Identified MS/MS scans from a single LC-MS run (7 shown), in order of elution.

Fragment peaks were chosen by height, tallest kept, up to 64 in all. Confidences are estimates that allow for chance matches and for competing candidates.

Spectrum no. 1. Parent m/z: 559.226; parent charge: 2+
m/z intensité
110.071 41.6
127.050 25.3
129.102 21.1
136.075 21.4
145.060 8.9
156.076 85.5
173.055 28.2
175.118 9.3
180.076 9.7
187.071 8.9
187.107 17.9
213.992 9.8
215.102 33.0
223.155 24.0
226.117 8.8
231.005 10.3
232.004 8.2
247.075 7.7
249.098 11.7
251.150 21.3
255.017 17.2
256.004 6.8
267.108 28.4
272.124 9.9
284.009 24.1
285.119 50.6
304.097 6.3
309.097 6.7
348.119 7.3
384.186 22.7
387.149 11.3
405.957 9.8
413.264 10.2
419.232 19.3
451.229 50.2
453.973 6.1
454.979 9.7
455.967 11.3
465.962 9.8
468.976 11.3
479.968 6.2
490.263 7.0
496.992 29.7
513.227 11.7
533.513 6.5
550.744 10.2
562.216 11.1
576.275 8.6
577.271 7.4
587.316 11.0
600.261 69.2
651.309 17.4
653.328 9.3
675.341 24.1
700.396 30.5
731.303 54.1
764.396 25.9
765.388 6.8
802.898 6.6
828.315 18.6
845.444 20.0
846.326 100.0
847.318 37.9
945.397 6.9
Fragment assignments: 110.071 Imm-H, 145.060 a2, 156.076 y1, 173.055 b2, 187.107 int(DV-CO), 215.102 int(DV), 247.075 int(DM), 267.108 y2-H2O, 272.124 b3, 285.119 y2, 348.119 int(MSE), 384.186 y3, 387.149 b4, 513.227 y4, 600.261 y5, 731.303 y6, 828.315 y7-H2O, 846.326 y7, 945.397 y8
Putative peptide: GDVDMSEVEH 99%
Modified residues: none | Explained intensity: 48% | Organism: Homo sapiens

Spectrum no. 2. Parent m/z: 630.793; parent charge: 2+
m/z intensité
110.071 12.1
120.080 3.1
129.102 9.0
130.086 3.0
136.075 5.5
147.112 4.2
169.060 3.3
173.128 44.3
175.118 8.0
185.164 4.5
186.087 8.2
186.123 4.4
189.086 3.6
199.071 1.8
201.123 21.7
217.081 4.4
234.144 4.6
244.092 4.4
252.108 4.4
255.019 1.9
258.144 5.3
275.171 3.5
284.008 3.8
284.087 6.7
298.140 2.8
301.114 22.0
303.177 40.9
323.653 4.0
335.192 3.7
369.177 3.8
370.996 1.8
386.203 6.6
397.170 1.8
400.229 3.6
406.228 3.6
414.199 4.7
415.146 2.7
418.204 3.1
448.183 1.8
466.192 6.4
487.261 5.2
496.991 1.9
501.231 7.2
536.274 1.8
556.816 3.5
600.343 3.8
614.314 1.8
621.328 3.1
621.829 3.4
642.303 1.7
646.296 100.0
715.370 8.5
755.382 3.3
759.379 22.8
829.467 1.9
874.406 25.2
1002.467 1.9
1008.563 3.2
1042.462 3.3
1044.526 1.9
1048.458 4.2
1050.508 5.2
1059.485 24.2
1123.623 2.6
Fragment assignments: 173.128 a2, 175.118 y1, 186.087 int(GQ), 201.123 b2, 244.092 int(QD), 258.144 b3, 301.114 int(GQD), 303.177 y2, 323.653 y5²⁺, 369.177 b4-NH3, 386.203 b4, 414.199 int(LGQD), 418.204 y3, 501.231 b5, 614.314 b6, 646.296 y5, 759.379 y6, 874.406 y7, 1002.467 y8, 1042.462 y9-NH3, 1059.485 y9
Putative peptide: SLGQDIPMDQR with an M+1 precursor 90%
Modified residues: none | Explained intensity: 69% | Organism: Homo sapiens

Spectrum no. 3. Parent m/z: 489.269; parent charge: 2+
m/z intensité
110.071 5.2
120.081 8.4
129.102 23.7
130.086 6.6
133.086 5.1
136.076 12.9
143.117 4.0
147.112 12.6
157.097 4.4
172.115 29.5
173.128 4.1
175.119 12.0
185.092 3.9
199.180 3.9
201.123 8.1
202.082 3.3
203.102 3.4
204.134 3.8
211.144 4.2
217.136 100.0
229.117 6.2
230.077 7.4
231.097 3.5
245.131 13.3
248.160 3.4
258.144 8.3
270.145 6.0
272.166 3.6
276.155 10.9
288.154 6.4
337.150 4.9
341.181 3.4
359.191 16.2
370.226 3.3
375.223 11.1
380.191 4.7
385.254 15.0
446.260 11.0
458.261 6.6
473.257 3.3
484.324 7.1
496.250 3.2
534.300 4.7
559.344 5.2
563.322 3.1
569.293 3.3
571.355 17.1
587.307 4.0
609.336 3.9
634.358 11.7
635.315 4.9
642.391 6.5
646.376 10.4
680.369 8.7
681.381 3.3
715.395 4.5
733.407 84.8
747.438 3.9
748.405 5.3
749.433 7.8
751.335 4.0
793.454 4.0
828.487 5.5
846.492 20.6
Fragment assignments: 129.102 y1-H2O, 130.086 y1-NH3, 147.112 y1, 173.128 int(LS-CO), 201.123 int(LS), 217.136 a2, 229.117 int(VE), 245.131 b2, 258.144 y2-H2O, 270.145 int(LSS-H2O), 276.155 y2, 288.154 int(LSS), 359.191 int(SSLA), 375.223 y3, 446.260 y4, 559.344 y5, 646.376 y6, 715.395 y7-H2O, 733.407 y7, 828.487 y8-H2O, 846.492 y8
Putative peptide: MLSSLAVEK 99%
Modified residues: none | Explained intensity: 58% | Organism: Homo sapiens

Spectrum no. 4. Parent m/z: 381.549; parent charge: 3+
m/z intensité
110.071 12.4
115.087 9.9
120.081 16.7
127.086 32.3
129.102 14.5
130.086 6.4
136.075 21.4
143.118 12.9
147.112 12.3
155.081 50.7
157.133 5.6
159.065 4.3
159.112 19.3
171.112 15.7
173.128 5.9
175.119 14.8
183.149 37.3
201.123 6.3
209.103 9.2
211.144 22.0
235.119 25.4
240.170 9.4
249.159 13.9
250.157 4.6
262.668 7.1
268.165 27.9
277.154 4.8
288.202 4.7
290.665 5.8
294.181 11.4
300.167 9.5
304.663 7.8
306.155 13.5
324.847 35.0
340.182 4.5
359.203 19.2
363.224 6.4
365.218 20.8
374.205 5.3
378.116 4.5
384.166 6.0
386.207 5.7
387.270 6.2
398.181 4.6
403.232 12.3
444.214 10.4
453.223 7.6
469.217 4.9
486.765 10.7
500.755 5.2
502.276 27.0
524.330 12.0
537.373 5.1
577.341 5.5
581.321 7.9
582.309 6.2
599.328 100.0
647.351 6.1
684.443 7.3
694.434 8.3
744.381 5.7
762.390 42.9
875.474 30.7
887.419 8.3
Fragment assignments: 110.071 Imm-H, 120.081 Imm-F, 127.086 int(GP-CO), 129.102 y1-H2O, 130.086 y1-NH3, 136.075 Imm-Y, 143.118 a2, 147.112 y1, 155.081 int(GP), 171.112 b2, 183.149 int(PL-CO), 209.103 int(HA), 211.144 int(PL), 235.119 int(PH), 240.170 a3, 250.157 b3-H2O, 268.165 b3, 277.154 y2-NH3, 294.181 y2, 300.167 y5²⁺, 306.155 int(PHA), 324.847 y8³⁺, 365.218 y3, 374.205 int(PLY), 398.181 int(YPH), 453.223 int(PHAF), 469.217 int(YPHA), 486.765 y8²⁺, 502.276 y4, 599.328 y5, 762.390 y6, 875.474 y7
Putative peptide: IGPLYPHAFK 99%
Modified residues: none | Explained intensity: 72% | Organism: Homo sapiens

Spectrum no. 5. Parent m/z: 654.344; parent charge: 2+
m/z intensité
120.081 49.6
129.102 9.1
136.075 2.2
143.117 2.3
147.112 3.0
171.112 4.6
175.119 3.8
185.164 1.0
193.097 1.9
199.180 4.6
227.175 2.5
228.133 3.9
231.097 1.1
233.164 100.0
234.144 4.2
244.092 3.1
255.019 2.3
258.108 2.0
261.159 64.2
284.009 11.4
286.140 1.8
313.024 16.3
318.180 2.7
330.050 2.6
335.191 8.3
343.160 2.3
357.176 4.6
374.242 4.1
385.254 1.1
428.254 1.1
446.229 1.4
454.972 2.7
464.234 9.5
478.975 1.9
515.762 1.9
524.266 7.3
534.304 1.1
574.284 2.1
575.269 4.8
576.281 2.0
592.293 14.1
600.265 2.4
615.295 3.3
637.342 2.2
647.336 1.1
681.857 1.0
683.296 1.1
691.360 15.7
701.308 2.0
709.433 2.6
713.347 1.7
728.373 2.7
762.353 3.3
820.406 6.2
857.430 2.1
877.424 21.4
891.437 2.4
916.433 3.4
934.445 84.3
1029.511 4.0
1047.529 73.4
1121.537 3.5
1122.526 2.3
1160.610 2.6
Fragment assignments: 120.081 Imm-F, 129.102 y1-H2O, 143.117 int(LG-CO), 147.112 y1, 171.112 int(LG), 199.180 int(LL-CO), 227.175 int(LL), 228.133 int(VQ), 231.097 int(ET), 233.164 a2, 234.144 y2, 244.092 int(GGE), 258.108 int(QE), 261.159 b2, 286.140 int(GEV), 335.191 y3, 343.160 int(GGEV), 357.176 int(EVQ), 374.242 b3, 464.234 y4, 524.266 y10²⁺, 574.284 y5-H2O, 575.269 y5-NH3, 592.293 y5, 691.360 y6, 820.406 y7, 877.424 y8, 916.433 y9-H2O, 934.445 y9, 1029.511 y10-H2O, 1047.529 y10, 1160.610 y11
Putative peptide: FLLGGEVQETSK 99%
Modified residues: none | Explained intensity: 85% | Organism: Homo sapiens

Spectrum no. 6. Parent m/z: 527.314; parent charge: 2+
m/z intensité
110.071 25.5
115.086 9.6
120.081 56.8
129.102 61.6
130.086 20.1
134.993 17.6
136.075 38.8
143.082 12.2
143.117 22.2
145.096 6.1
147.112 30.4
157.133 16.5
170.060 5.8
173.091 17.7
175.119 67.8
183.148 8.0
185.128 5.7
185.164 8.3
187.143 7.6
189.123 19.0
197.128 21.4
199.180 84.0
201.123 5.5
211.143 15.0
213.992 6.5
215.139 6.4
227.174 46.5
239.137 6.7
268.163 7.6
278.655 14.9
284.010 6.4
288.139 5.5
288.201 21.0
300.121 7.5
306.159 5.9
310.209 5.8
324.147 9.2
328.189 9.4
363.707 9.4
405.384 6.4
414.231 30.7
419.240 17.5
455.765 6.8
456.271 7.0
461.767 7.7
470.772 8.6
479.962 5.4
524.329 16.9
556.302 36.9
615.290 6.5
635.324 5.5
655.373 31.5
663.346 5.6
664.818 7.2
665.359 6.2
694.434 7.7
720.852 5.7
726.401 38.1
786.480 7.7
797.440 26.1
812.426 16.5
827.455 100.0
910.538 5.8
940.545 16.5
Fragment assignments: 110.071 Imm-H, 145.096 int(TA-CO), 173.091 int(TA), 175.119 y1, 187.143 int(LT-CO), 197.128 int(LT-H2O), 199.180 a2, 215.139 int(LT), 227.174 b2, 278.655 y4²⁺, 288.201 y2, 310.209 b3-H2O, 328.189 y5²⁺, 363.707 y6²⁺, 414.231 y7²⁺, 419.240 y3, 461.767 y8-H2O²⁺, 470.772 y8²⁺, 556.302 y4, 655.373 y5, 726.401 y6, 827.455 y7, 940.545 y8
Putative peptide: ILTAVHMIR 99%
Modified residues: none | Explained intensity: 53% | Organism: Homo sapiens

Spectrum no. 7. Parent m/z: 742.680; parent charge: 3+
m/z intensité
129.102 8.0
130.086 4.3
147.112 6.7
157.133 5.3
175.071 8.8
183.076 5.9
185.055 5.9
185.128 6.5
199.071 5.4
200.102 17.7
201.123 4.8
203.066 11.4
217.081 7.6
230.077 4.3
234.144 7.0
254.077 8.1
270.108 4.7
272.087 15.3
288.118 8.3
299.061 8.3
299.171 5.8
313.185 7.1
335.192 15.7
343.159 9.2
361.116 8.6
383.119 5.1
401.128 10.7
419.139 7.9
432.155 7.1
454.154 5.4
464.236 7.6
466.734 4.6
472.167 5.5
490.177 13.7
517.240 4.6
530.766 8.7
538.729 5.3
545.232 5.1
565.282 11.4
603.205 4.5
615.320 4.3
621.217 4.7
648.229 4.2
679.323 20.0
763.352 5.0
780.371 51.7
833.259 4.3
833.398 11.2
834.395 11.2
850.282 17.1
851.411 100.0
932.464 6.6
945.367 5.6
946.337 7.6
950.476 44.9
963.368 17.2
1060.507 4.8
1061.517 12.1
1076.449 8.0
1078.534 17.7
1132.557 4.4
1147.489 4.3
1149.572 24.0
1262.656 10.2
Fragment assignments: 129.102 y1-H2O, 130.086 y1-NH3, 147.112 y1, 157.133 int(LA-CO), 175.071 a2, 185.055 b2-H2O, 185.128 int(LA), 199.071 int(SE-H2O), 200.102 int(AQ), 203.066 b2, 217.081 int(SE), 230.077 int(ND), 234.144 y2, 270.108 int(SEA-H2O), 272.087 b3-H2O, 288.118 int(SEA), 299.171 int(AQV), 313.185 int(LAQ), 335.192 y3, 343.159 int(NDI), 361.116 int(MND), 401.128 b4-H2O, 419.139 b4, 432.155 int(AMND), 464.236 y4, 466.734 y9-H2O²⁺, 472.167 b5-H2O, 490.177 b5, 530.766 y10-H2O²⁺, 565.282 y5, 603.205 b6-H2O, 621.217 b6, 679.323 y6, 780.371 y7, 833.259 b8-NH3, 833.398 y8-H2O, 834.395 y8-H2O+i, 850.282 b8, 851.411 y8, 932.464 y9-H2O, 945.367 b9-H2O, 946.337 b9-NH3, 950.476 y9, 963.368 b9, 1061.517 y10-NH3, 1076.449 b10, 1078.534 y10, 1147.489 b11, 1149.572 y11, 1262.656 y12
Putative peptide: DSSEAMNDILAQVATNTETSK with an M+1 precursor 90%
Modified residues: none | Explained intensity: 89% | Organism: Homo sapiens

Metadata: Species sampled: Homo sapiens. MS/MS fragmentation: HCD.